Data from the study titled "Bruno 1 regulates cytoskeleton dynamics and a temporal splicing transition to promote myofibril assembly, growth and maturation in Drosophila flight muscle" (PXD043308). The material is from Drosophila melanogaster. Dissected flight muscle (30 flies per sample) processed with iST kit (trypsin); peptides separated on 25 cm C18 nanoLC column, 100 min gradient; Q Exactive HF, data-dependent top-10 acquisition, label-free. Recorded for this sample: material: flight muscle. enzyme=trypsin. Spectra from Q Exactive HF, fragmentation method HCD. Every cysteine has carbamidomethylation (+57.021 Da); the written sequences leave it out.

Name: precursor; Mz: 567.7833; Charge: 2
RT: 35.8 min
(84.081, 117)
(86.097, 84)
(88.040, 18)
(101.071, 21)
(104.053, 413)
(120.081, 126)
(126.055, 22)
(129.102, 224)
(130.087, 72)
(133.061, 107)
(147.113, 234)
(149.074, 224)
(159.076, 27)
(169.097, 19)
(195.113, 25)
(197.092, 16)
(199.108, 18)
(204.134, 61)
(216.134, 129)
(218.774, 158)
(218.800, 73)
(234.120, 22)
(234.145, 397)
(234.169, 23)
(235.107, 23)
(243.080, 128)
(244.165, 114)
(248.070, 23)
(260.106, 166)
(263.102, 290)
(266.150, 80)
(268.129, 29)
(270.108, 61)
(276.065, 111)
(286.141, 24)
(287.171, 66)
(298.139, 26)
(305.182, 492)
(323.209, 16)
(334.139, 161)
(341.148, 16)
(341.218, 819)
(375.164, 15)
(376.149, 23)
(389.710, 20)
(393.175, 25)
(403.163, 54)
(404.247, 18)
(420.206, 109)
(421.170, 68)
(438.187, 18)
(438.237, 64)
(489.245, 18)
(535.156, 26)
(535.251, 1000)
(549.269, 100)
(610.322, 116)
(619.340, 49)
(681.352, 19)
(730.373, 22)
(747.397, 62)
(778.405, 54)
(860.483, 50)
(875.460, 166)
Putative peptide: MQPPAPGDPPK (near certain)
Explained intensity: 53%
Bond coverage: 7 of 10
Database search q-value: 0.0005
Observed mass: 1133.552 Da
Order not shown by the fragments: M1-Q2, P6-D8
Peak labels:
(84.081, 117) immonium K-NH3
(86.097, 84) ?
(88.040, 18) immonium D
(101.071, 21) immonium Q
(104.053, 413) immonium M
(120.081, 126) ?
(126.055, 22) ?
(129.102, 224) y1-H2O
(130.087, 72) y1-NH3
(133.061, 107) ?
(147.113, 234) y1
(149.074, 224) ?
(159.076, 27) ?
(169.097, 19) ?
(195.113, 25) ?
(197.092, 16) ?
(199.108, 18) ?
(204.134, 61) ?
(216.134, 129) ?
(218.774, 158) ?
(218.800, 73) ?
(234.120, 22) ?
(234.145, 397) ?
(234.169, 23) ?
(235.107, 23) ?
(243.080, 128) b2-NH3
(244.165, 114) y2
(248.070, 23) ?
(260.106, 166) b2
(263.102, 290) ?
(266.150, 80) int(PPA)
(268.129, 29) ?
(270.108, 61) int(PGD)
(276.065, 111) ?
(286.141, 24) ?
(287.171, 66) ?
(298.139, 26) ?
(305.182, 492) ?
(323.209, 16) y3-H2O
(334.139, 161) ?
(341.148, 16) int(APGD)
(341.218, 819) y3
(375.164, 15) ?
(376.149, 23) ?
(389.710, 20) y8(2+)
(393.175, 25) ?
(403.163, 54) ?
(404.247, 18) ?
(420.206, 109) ?
(421.170, 68) ?
(438.187, 18) ?
(438.237, 64) y9(2+)
(489.245, 18) ?
(535.156, 26) ?
(535.251, 1000) int(PPAPGD)
(549.269, 100) ?
(610.322, 116) y6
(619.340, 49) ?
(681.352, 19) y7
(730.373, 22) ?
(747.397, 62) ?
(778.405, 54) y8
(860.483, 50) ?
(875.460, 166) y9
Probable co-eluting peptide: DCLQNTSIGK [z=2] - 204.134 (y2), 276.065 (b2), 404.247 (y4), 619.340 (y6), 747.397 (y7), 860.483 (y8)